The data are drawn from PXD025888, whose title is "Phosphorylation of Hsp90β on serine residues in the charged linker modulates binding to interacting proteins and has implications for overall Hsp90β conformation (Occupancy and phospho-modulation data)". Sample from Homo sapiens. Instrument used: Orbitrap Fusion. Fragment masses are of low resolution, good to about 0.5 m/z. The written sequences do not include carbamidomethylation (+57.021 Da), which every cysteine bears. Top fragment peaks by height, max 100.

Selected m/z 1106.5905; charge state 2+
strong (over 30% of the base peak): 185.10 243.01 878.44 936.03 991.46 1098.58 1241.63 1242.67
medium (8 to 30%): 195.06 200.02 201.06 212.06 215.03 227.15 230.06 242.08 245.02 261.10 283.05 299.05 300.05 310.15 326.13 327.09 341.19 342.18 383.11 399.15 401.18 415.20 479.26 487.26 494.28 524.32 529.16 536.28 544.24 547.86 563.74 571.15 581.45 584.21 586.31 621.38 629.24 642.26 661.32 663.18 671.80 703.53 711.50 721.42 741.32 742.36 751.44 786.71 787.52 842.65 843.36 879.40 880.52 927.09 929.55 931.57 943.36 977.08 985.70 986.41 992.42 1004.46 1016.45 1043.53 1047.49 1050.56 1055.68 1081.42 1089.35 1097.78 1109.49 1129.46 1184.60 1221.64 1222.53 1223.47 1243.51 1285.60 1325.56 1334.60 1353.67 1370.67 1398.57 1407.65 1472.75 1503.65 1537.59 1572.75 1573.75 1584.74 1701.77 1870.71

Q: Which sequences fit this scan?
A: LEVGIQAMEHLIHVLQTDR[Label:13C(6)15N(4)] (99%)

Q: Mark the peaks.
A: y16++ (936.03), y7 (878.44), y10 (1241.63), b2 (243.01), y8 (991.46), y10 iso1 (1242.67), y1 (185.10), y17++ (985.70), y6 (741.32), y5 (642.26), y13 iso1 (1573.75), y11 (1370.67), b4 (399.15), y13 (1572.75), y10++ (621.38), y7 iso1 (879.40), p-H2O++ (1097.78), b11 (1221.64), b11 iso1 (1222.53), y8 iso1 (992.42), b12 (1334.60), y3 (401.18), b3 (342.18), y4 (529.16), b5-H2O (494.28), a2 (215.03), y3-H2O (383.11), y12++ (751.44), y2 (300.05), y11-NH3 (1353.67), y2-NH3 (283.05)

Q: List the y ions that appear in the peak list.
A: y1, y2, y3, y4, y5, y6, y7, y8, y10, y11, y12, y13, y16 and y17.

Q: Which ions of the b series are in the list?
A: b2, b3, b4, b11 and b12.

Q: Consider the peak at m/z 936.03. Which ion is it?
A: mz=936.03; ion=y16++; description=the last 16 residues (GIQAMEHLIHVLQTDR), charge 2+